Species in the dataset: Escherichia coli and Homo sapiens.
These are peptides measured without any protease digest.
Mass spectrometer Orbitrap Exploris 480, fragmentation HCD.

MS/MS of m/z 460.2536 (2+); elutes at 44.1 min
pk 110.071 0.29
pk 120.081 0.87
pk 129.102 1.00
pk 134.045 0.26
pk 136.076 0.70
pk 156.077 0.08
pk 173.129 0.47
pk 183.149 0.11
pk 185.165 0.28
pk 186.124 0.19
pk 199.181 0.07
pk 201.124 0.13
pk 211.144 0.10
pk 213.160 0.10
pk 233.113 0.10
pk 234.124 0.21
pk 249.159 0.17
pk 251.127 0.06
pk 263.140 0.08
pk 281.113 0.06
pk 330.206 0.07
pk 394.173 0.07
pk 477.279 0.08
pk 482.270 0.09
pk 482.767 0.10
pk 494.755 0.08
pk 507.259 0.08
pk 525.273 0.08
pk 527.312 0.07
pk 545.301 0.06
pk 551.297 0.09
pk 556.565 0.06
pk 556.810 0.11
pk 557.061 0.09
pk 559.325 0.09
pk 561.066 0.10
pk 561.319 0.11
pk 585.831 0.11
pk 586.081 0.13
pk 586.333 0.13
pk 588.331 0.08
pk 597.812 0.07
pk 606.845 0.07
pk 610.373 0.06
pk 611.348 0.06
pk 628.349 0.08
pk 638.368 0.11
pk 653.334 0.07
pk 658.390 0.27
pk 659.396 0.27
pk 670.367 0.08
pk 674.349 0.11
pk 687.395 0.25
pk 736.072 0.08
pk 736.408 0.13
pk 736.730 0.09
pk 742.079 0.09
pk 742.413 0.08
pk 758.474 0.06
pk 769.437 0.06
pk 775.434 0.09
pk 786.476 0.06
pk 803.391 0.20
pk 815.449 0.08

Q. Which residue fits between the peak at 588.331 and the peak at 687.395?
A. Gap of 99.064 observed, consistent with residue mass 99.068 for valine (V).

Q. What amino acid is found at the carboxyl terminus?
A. D = aspartate.

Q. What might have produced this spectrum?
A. NFIRGVVD
Certainty: 99%
Lower-ranked matches: none

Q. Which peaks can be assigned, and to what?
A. 120.081: immonium F, 134.045: y1+, 233.113: y2+, 234.124: a2+, 545.301: y5+, 588.331: b5+, 658.390: y6+, 659.396: a6+, 670.367: b6-NH3+, 687.395: b6+, 769.437: b7-NH3+

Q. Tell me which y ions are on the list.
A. y1, y2, y5 and y6.